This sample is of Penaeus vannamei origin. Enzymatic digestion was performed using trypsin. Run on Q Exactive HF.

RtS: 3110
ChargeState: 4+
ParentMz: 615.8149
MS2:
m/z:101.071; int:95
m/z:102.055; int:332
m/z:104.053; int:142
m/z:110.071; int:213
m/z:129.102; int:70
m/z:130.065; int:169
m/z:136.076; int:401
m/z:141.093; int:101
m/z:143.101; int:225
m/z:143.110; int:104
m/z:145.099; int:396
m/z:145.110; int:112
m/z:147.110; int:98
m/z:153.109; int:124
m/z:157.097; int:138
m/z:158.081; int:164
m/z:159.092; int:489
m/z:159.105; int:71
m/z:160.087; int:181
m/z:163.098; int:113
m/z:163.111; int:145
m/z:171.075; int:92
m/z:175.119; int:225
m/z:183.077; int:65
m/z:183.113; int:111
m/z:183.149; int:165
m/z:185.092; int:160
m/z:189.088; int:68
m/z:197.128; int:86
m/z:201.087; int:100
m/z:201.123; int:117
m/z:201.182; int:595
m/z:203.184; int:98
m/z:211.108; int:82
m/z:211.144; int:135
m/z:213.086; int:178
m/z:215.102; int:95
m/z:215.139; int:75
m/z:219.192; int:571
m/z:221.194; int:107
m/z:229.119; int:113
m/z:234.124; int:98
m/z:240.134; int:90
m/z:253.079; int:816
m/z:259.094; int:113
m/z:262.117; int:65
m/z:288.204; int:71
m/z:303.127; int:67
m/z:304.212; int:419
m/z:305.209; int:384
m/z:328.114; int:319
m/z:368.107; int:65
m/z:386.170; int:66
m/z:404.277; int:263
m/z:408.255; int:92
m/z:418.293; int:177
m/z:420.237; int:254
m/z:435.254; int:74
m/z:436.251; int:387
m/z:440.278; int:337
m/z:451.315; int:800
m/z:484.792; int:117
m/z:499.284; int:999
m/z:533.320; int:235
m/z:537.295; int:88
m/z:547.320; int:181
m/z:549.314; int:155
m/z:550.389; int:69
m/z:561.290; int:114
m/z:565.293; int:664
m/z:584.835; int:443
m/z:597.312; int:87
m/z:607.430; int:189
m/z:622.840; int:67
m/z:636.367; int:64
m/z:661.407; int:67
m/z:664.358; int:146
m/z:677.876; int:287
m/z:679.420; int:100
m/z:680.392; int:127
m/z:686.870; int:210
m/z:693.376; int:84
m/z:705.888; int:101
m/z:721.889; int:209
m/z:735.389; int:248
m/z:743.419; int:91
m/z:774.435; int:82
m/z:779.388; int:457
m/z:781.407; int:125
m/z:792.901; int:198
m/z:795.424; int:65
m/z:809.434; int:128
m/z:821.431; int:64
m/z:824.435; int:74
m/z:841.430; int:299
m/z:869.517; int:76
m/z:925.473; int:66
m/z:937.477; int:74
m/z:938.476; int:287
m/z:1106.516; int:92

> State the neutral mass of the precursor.
The m/z less the proton mass (1.00728), all multiplied by 4, is 2459.230 Da.

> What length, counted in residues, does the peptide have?
Residues: 15.

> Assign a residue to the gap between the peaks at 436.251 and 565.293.
The gap equals 129.042 and corresponds to glutamate (E), which has a residue mass of 129.043.

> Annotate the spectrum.
175.119: y_1 +R; 607.430: y_2 +K[iTRAQ8plex]; 304.212: y_2^2+; 869.517: y_4 +FD; 435.254: y_4^2+; 484.792: y_5^2+ +V; 549.314: y_6^2+ +E; 584.835: y_7^2+ +A; 677.876: y_8^2+ +W; 735.389: y_9^2+ +D; 792.901: y_10^2+ +D; 841.430: y_11^2+ +P; 561.290: y_11^3+; 436.251: b_1 +[iTRAQ8plex]-M; 565.293: b_2 +E; 664.358: b_3 +V; 779.388: b_4 +D; 1106.516: b_7 +PDD; 408.255: a_1; 537.295: a_2; 636.367: a_3; 328.114: DPD internal; 102.055: immonium E; 104.053: immonium M; 159.092: immonium W

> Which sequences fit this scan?
[iTRAQ8plex]-MEVDPDDWAEVFDK[iTRAQ8plex]R [almost certain, 99%]

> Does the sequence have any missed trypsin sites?
Yes, 1: after K14.

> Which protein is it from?
Putative serine/threonine-protein phosphatase 6 regulatory subunit 3 isoform X1 (C7M84_021486, A0A3R7PVR4), residues 557 to 571.

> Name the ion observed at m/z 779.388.
m/z 779.388 represents b_4, namely the first 4 residues (MEVD), charge 1+.